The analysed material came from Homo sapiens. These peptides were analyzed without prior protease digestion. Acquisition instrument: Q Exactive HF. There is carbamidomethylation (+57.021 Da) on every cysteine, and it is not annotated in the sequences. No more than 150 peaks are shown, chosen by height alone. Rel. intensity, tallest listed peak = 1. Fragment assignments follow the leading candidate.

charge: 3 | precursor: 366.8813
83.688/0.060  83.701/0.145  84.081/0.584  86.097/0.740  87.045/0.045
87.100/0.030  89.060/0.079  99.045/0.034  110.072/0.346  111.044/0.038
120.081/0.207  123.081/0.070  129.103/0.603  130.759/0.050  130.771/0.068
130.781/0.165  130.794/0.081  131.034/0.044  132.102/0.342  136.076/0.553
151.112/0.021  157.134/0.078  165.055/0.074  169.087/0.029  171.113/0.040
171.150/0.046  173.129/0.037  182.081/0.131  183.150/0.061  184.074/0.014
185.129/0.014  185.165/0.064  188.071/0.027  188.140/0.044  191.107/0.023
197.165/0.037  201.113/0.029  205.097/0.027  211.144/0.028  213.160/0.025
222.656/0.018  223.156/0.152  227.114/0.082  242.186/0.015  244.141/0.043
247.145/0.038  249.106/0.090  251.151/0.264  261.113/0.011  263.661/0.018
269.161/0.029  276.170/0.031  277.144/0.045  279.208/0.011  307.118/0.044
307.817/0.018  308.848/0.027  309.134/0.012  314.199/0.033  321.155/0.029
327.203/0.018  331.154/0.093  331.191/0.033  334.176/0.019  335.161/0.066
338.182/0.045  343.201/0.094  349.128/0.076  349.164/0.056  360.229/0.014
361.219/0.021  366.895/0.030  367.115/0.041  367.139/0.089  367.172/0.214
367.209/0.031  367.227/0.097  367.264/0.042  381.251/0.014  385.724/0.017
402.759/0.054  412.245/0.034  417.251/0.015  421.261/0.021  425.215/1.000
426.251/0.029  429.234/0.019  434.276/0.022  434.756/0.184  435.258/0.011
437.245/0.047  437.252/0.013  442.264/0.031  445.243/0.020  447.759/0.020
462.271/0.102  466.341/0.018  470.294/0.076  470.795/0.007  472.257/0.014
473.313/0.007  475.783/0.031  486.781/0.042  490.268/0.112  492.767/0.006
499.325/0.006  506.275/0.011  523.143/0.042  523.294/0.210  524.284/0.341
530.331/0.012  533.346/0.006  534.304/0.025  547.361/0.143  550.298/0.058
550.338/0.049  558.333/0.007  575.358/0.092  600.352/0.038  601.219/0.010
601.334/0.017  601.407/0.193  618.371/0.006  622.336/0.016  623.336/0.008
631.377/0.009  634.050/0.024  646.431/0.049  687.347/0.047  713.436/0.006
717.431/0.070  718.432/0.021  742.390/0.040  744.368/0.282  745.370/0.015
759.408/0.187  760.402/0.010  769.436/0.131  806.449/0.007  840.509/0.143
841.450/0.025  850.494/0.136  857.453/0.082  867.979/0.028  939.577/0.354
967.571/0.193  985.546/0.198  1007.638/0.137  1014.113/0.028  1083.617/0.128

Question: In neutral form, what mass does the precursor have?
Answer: Applying (m/z − 1.00728) × 3 yields 1097.622 Da.

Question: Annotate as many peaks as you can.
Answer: 182.081 y1 +Y, 338.182 y2 +R, 425.215 y3 +S, 524.284 y4 +V, 687.347 y5 +Y, 744.368 y6 +G, 857.453 y7 +L, 429.234 y7++, 985.546 y8 +K, 242.186 b2 +LK, 575.358 b5 +LGY, 321.155 y2-NH3, 506.275 y4-H2O, 558.333 b5-NH3, 547.361 a5, 334.176 internal-LGY, 462.271 internal-KLGY, 84.081 imm K-NH3, 86.097 imm L/I, 136.076 imm Y, 87.100 imm L/I 13C, 745.370 y6 13C

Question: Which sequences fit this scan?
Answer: LKLGYVSRY
Probability: 0.99

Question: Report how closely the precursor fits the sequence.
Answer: The mass error is -1.1 ppm, as the calculated m/z is 366.8817.